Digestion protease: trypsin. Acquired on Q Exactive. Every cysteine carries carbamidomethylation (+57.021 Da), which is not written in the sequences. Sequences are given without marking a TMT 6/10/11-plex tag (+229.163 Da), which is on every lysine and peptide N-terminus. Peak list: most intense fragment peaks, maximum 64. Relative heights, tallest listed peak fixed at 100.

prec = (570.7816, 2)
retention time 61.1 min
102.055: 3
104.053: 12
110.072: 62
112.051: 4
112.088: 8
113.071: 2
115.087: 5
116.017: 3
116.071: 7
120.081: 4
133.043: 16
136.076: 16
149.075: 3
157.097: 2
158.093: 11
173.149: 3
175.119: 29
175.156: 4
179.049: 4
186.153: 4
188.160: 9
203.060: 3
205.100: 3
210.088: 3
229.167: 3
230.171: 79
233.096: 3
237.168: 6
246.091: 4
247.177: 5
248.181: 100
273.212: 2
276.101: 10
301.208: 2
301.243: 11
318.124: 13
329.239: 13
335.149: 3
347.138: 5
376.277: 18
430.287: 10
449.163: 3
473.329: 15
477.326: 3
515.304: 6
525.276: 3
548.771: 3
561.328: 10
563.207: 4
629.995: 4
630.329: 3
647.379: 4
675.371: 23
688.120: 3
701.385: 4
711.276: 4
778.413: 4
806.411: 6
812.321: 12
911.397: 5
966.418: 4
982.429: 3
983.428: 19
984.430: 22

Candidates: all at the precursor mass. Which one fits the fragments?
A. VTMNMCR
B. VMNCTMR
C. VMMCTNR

A (VTMNMCR). Counting the matched b and y ions gives 9 for A, 3 for B and 3 for C.

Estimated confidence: 0.99
Fragment ions:
  104.05 imm(M)
  112.09 imm(R-NH3)
  133.04 imm(C(cam))
  158.09 y(1)-NH3
  175.12 y(1)
  230.17 whole tag
  301.24 a(1)
  318.12 y(2)-NH3
  329.24 b(1)
  335.15 y(2)
  347.14 int(TMN)
  430.29 b(2)
  449.16 y(3)-NH3
  561.33 b(3)
  563.21 y(4)-NH3
  647.38 a(4)
  675.37 b(4)
  711.28 y(5)
  778.41 a(5)
  806.41 b(5)
  812.32 y(6)